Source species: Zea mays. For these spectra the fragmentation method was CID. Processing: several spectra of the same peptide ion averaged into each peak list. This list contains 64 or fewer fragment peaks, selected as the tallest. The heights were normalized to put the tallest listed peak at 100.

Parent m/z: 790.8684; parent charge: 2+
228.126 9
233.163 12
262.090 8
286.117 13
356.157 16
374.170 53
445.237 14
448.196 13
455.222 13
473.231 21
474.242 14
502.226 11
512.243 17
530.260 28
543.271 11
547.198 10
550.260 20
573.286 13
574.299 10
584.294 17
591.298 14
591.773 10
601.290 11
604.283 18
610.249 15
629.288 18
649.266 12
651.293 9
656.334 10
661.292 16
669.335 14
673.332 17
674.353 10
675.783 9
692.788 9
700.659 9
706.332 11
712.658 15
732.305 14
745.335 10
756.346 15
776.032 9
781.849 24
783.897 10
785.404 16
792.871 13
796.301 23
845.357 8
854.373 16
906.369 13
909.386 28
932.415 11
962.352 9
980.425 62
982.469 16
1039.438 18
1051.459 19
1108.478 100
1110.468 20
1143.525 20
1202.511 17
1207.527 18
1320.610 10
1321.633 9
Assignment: EMLVGAALM(+15.99)DEETR
Conf.: 0.99
Mods: oxidation on M9
Residues whose order the peaks leave open: E1-M2, D10-R14
What each peak is:
228.126 9 int. VGA
233.163 12 ?
262.090 8 ?
286.117 13 ?
356.157 16 b3-H2O
374.170 53 b3
445.237 14 a4
448.196 13 ?
455.222 13 b4-H2O
473.231 21 b4
474.242 14 ?
502.226 11 ?
512.243 17 b5-H2O
530.260 28 b5
543.271 11 ?
547.198 10 ?
550.260 20 ?
573.286 13 ?
574.299 10 ?
584.294 17 ?
591.298 14 ?
591.773 10 ?
601.290 11 b6
604.283 18 y11^2+
610.249 15 ?
629.288 18 ?
649.266 12 y5
651.293 9 ?
656.334 10 ?
661.292 16 ?
669.335 14 ?
673.332 17 ?
674.353 10 ?
675.783 9 ?
692.788 9 ?
700.659 9 ?
706.332 11 ?
712.658 15 ?
732.305 14 y6-CH4SO
745.335 10 ?
756.346 15 ?
776.032 9 ?
781.849 24 precursor-H2O^2+
783.897 10 ?
785.404 16 b8
792.871 13 ?
796.301 23 y6
845.357 8 ?
854.373 16 ?
906.369 13 ?
909.386 28 y7
932.415 11 b9
962.352 9 ?
980.425 62 y8
982.469 16 ?
1039.438 18 ?
1051.459 19 y9
1108.478 100 y10
1110.468 20 ?
1143.525 20 ?
1202.511 17 ?
1207.527 18 y11
1320.610 10 y12
1321.633 9 y12 M+1